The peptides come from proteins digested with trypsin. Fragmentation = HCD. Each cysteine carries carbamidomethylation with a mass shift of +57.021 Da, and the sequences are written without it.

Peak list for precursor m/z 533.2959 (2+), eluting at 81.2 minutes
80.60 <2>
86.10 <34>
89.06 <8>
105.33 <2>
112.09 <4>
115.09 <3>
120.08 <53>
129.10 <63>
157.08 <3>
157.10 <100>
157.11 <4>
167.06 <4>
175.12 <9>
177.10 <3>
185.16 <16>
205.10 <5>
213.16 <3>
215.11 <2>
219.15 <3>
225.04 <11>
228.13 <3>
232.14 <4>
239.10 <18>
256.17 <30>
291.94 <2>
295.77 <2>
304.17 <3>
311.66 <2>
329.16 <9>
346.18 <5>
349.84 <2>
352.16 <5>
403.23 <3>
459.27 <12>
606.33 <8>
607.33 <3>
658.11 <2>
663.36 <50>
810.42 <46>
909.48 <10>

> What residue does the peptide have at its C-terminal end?
Arginine, written R.

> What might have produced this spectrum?
#1 [+43.0058]-LVFGFLNGR - 99%

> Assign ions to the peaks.
86.10 imm(L/I) | 112.09 imm(R-NH3) | 120.08 imm(F) | 129.10 a1 | 157.10 b1 | 157.11 y1-H2O | 175.12 y1 | 177.10 FG-CO internal | 205.10 FG internal | 215.11 y2-NH3 | 228.13 LN internal | 232.14 y2 | 256.17 b2 | 329.16 y3-NH3 | 346.18 y3 | 352.16 FGF internal | 403.23 b3 | 459.27 y4 | 606.33 y5 | 607.33 b5 | 663.36 y6 | 810.42 y7 | 909.48 y8